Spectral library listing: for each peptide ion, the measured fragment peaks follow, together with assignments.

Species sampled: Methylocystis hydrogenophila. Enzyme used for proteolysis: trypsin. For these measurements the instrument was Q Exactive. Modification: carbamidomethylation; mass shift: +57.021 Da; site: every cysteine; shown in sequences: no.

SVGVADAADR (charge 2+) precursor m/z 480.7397
m/z: 69.162 | I: 24
m/z: 70.066 | I: 67
m/z: 72.082 | I: 138 "imm. V"
m/z: 84.081 | I: 39
m/z: 86.097 | I: 127
m/z: 87.056 | I: 36
m/z: 88.040 | I: 11 "imm. D"
m/z: 101.071 | I: 11
m/z: 110.072 | I: 63
m/z: 114.092 | I: 34
m/z: 120.081 | I: 32
m/z: 129.102 | I: 192 "internal VG-CO"
m/z: 130.087 | I: 18
m/z: 136.076 | I: 22
m/z: 141.066 | I: 22
m/z: 147.113 | I: 44
m/z: 155.081 | I: 10
m/z: 157.097 | I: 60 "internal VG"
m/z: 157.133 | I: 22
m/z: 158.092 | I: 12 "y1-NH3"
m/z: 159.077 | I: 114 "internal AD-CO"
m/z: 159.113 | I: 999 "a2"
m/z: 175.119 | I: 183 "y1"
m/z: 185.092 | I: 11
m/z: 185.129 | I: 23
m/z: 187.072 | I: 70 "internal AD"
m/z: 187.108 | I: 263 "b2"
m/z: 195.088 | I: 24
m/z: 201.123 | I: 10
m/z: 218.150 | I: 27
m/z: 226.119 | I: 31 "b3-H2O"
m/z: 228.135 | I: 11 "internal GVA"
m/z: 239.113 | I: 55
m/z: 244.094 | I: 44
m/z: 244.129 | I: 243 "b3"
m/z: 315.168 | I: 11
m/z: 315.202 | I: 78 "a4"
m/z: 343.199 | I: 12 "b4"
m/z: 345.225 | I: 26
m/z: 361.182 | I: 23 "y3"
m/z: 432.220 | I: 200 "y4"
m/z: 442.219 | I: 20
m/z: 471.749 | I: 43
m/z: 540.276 | I: 11
m/z: 547.247 | I: 127 "y5"
m/z: 618.285 | I: 367 "y6"
m/z: 645.396 | I: 42
m/z: 666.341 | I: 18
m/z: 686.346 | I: 10
m/z: 717.350 | I: 49 "y7"
m/z: 721.371 | I: 44
m/z: 773.453 | I: 43
m/z: 774.373 | I: 640 "y8"
m/z: 847.417 | I: 29
Confidence: confident